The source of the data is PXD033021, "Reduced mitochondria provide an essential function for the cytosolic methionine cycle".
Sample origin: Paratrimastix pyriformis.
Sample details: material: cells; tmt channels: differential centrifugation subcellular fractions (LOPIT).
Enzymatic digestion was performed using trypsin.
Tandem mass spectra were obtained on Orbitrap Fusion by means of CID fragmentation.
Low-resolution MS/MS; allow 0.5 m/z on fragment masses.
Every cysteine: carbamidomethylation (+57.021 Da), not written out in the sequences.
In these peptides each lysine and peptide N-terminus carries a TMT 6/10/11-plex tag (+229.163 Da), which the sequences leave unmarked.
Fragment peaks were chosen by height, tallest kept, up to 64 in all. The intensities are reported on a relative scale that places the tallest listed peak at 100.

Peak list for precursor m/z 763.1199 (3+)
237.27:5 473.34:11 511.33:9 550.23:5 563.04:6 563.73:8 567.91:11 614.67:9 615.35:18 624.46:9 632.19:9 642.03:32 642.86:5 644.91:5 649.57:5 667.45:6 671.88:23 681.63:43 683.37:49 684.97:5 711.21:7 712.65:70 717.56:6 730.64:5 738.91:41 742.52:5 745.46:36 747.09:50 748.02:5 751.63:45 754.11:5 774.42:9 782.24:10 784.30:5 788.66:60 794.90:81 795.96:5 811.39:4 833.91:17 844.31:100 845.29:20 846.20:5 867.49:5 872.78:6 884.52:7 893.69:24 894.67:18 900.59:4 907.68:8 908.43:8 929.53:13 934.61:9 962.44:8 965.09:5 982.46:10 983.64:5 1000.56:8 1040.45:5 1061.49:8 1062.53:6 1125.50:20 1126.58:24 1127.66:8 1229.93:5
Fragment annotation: {"y2 +PK": 473.34, "y2 2+": 237.27, "y4 +AA": 615.35, "y5 +P": 712.65, "y6 +V": 811.39, "y8 +ND": 1040.45, "y15 2+": 900.59, "y16 2+ +E": 965.09, "b6": 884.52, "b7 2+ +H": 511.33, "b8 2+ +L": 567.91, "b9 2+ +I": 624.46, "b10 2+ +N": 681.63, "b11 2+ +D": 738.91, "b12 2+ +V": 788.66, "b14 2+ +PA": 872.78, "b15 2+ or y7-H2O": 908.43}
Leading candidate: EEAVLLHLINDVPAAPK, probability 99%
Formula: C99[13C]8H177N23[15N]2O29
Mass error: +1.1 ppm
Bond coverage: 12 of 16
Taxon: Paratrimastix pyriformis
Precursor neutral mass: 2286.338 Da
Stretches of unproven order: A3-L6, P16-K17